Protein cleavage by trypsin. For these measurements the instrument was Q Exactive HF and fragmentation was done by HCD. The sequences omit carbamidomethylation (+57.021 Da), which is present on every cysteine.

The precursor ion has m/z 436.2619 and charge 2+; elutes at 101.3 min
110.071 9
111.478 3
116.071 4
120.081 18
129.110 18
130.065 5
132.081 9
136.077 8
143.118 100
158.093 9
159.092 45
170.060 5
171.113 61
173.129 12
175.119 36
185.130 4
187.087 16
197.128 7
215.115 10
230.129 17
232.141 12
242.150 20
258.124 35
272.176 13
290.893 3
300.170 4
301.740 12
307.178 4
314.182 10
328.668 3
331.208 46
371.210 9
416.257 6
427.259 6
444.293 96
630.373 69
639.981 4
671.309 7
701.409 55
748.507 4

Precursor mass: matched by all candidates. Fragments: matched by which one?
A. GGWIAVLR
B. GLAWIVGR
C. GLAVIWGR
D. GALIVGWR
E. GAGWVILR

B: GLAWIVGR. Matching b and y ions: 1 for A, 8 for B, 6 for C, 3 for D and 1 for E.

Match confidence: firm, 99%
Ion assignments: {"a2": 143.118, "y1-NH3": 158.093, "immonium W": 159.092, "b2": 171.113, "y1": 175.119, "internal LA": 185.130, "y2-NH3": 215.115, "internal AW-CO": 230.129, "y2": 232.141, "b3": 242.150, "internal AW": 258.124, "internal WI-CO": 272.176, "internal WI": 300.170, "y5-NH3++": 307.178, "y3-NH3": 314.182, "y3": 331.208, "internal LAW": 371.210, "precursor-H2O++": 427.259, "y4": 444.293, "y5": 630.373, "y6": 701.409}